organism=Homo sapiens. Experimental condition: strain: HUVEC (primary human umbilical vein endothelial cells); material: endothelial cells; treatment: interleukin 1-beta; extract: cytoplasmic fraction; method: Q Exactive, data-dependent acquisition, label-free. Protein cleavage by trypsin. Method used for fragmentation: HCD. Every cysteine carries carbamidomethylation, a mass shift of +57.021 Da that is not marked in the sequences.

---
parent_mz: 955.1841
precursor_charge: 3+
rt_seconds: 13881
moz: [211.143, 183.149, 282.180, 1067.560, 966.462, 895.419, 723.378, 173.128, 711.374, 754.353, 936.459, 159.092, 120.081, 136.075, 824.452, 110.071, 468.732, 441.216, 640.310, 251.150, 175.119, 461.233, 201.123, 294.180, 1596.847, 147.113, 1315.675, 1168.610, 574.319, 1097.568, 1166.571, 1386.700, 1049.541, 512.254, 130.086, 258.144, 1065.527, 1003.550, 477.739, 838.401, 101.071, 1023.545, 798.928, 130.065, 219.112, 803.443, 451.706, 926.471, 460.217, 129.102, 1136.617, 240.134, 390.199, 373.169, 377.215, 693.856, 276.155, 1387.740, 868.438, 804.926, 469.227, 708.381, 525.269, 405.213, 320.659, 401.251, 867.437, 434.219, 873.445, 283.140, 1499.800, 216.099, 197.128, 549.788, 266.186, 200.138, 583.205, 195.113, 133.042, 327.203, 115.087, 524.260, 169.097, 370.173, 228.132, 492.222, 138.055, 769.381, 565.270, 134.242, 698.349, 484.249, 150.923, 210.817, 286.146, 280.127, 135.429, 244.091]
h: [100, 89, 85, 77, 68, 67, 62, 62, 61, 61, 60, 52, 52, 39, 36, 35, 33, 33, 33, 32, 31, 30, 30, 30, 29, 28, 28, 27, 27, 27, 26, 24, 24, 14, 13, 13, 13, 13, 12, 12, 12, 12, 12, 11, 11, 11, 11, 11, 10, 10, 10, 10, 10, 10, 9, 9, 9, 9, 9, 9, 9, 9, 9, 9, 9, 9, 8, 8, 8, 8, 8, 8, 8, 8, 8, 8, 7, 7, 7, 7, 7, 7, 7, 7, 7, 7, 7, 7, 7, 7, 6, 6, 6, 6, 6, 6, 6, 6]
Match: SLPPVM(+15.99)AQNLSIPLAFACLLHLANEK (90%)
Formula: C129H211N33O36S2
Calculated mass: 2862.5136 Da
Bonds covered: 15 of 25
Species: Homo sapiens
Neutral mass: 2862.530 Da
Order not shown by the fragments: S1-L2, P3-L10, S11-I12, C18-L19
Fragment annotation: 282.180 int. PLA, 1067.560 b10, 173.128 a2, 711.374 y6, 936.459 b9-H2O, 120.081 Imm-F, 824.452 y7, 110.071 Imm-H, 441.216 int. PPVM(+15.99), 640.310 int. PPVM(+15.99)AQ, 461.233 y4, 201.123 b2, 294.180 int. PPV, 1596.847 y14, 147.113 y1, 1315.675 y11, 1168.610 y10, 574.319 y5, 1097.568 y9, 1386.700 y12, 1049.541 b10-H2O, 512.254 int. PPVM(+15.99)A, 130.086 y1-NH3, 258.144 y2-H2O, 1003.550 y18-H2O++, 101.071 Imm-Q, 798.928 y14++, 129.102 y1-H2O, 390.199 y3, 373.169 y3-NH3, 377.215 b4-H2O, 693.856 y12++, 276.155 y2, 1499.800 y13, 133.042 Imm-C(cam), 524.260 int. CLLH, 492.222 int. FACL